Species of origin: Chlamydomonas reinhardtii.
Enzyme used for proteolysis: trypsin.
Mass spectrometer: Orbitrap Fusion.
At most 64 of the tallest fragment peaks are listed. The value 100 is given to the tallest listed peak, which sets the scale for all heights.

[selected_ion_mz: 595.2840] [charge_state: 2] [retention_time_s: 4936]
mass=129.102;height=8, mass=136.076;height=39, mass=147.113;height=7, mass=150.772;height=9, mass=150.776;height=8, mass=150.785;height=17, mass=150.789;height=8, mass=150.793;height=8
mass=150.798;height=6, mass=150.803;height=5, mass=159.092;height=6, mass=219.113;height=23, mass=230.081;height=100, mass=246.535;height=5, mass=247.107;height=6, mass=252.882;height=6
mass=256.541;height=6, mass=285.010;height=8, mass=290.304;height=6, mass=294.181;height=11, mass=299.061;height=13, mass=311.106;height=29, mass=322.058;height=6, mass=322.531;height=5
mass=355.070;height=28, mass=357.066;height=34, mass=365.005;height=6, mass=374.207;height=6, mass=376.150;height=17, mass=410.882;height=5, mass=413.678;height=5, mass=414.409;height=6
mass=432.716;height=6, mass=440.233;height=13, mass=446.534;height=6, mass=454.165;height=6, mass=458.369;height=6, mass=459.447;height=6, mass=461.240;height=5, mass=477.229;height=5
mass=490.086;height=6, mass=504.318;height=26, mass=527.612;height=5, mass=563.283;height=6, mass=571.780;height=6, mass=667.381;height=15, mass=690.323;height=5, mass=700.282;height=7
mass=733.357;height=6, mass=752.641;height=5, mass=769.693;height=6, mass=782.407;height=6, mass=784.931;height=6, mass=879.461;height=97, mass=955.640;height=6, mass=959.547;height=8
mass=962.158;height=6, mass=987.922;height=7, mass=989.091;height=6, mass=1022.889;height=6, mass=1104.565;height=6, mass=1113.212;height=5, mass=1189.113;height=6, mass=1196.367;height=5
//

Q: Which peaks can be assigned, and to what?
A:
- y1 +K, 147.113
- y2 +F, 294.181
- y4 +PL, 504.318
- y5 +Y, 667.381
- y6 +D, 782.407
- y7 +P, 879.461
- y7^2, 440.233
- b2 +YM(+15.99), 311.106
- y1-H2O, 129.102
- b2-CH4SO, 247.107
- p-CH4SO^2, 563.283
- internal YPL, 374.207
- internal PDY, 376.150
- internal PDYPLF, 733.357
- Imm-Y, 136.076

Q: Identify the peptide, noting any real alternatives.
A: YM(+15.99)PDYPLFK
Assignment confidence: secure

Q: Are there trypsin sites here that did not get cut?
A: Zero.

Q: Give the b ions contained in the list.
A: b2.

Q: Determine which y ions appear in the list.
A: y1, y2, y4, y5, y6 and y7.